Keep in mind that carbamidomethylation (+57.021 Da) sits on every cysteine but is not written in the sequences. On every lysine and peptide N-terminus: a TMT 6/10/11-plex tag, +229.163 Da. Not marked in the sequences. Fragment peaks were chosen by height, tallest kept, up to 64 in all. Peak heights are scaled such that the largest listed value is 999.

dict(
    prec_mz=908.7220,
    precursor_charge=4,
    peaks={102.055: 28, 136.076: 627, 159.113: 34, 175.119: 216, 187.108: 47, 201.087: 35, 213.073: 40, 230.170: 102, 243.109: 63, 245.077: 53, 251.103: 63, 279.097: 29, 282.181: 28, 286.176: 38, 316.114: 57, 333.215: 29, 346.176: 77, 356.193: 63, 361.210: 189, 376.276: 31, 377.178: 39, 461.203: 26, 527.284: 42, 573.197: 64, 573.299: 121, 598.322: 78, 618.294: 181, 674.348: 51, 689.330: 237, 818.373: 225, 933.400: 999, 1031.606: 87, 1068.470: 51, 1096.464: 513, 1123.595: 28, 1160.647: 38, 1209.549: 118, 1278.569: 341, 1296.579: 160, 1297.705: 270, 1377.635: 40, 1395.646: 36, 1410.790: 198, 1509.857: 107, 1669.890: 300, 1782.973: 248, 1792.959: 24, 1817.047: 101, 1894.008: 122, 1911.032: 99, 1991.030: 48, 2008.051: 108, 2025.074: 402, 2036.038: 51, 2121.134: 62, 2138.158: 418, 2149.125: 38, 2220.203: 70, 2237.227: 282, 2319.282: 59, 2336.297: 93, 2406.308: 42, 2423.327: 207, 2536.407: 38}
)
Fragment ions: 175.12 [y1], 377.18 [y3], 573.30 [y5], 674.35 [y6], 1031.61 [y7], 1160.65 [y8], 1297.71 [y9], 1410.79 [y10], 1509.86 [y11], 1669.89 [y12], 1782.97 [y13], 1911.03 [y14], 2025.07 [y15], 2138.16 [y16], 2237.23 [y17], 2336.30 [y18], 2423.33 [y19], 2536.41 [y20], 361.21 [b1], 618.29 [b3], 689.33 [b4], 818.37 [b5], 933.40 [b6], 1096.46 [b7], 1209.55 [b8], 1296.58 [b9], 1395.65 [b10], 1894.01 [y14-NH3], 2008.05 [y15-NH3], 2121.13 [y16-NH3], 2220.20 [y17-NH3], 2319.28 [y18-NH3], 2406.31 [y19-NH3], 1278.57 [b9-H2O], 1377.64 [b10-H2O], 333.22 [a1], 1068.47 [a7], 159.11 [int SV-CO], 187.11 [int SV], 201.09 [int AE], 243.11 [int NQ], 245.08 [int ED], 251.10 [int DY-CO], 279.10 [int DY], 286.18 [int SVV], 316.11 [int AED], 356.19 [int LNQ], 573.20 [int PCAED], 102.06 [imm E], 136.08 [imm Y], 230.17 [cleaved tag]
Best match: MPCAEDYLSVVLNQLCVLHEKTPVSDR
Estimated probability: 0.99
Modifications: only the fixed ones | Chemical formula: C152[13C]8H261N39[15N]2O48S3 | Monoisotopic mass: 3630.8614 Da | Share of listed intensity explained: 93% | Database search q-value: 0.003 | Source protein: Albumin (ALB, P02768) | Protein positions: 470-496 | Species: Homo sapiens | Precursor neutral mass: 3630.859 Da

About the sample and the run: Derived from Homo sapiens. The protein sample was treated with trypsin for digestion. The mass spectrometer used for acquisition was Q Exactive HF-X. These are deconvoluted peaks, so an ion of higher charge, the precursor included, can appear at its 1+ m/z.